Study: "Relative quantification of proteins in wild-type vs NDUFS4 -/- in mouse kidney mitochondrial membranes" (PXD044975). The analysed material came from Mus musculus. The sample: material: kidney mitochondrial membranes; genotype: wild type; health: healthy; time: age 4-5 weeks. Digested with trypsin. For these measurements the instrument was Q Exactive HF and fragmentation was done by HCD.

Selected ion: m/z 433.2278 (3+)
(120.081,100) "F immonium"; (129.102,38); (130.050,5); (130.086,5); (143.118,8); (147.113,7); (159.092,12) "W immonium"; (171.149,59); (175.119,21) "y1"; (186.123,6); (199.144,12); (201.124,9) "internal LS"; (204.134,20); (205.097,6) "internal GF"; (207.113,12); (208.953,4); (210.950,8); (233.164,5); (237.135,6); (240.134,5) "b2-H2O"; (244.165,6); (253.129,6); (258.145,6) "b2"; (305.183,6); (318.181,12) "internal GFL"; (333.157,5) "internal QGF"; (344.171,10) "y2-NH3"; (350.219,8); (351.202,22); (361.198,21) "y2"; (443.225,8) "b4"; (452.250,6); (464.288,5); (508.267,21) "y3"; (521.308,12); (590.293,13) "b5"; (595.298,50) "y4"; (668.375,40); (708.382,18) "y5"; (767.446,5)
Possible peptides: {"KEQGFLSFWR": 0.99}
Modified residues: none
Molecular formula: C62H88N16O15
Theoretical neutral mass: 1296.6615 Da
Error: +0.0 ppm
Bond coverage: 7 of 9
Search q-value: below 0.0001
Protein's organism: Mus musculus
Neutral mass: 1296.662 Da
Termini: one end was not made by the enzyme
Residues whose order the peaks leave open: K1-E2, Q3-G4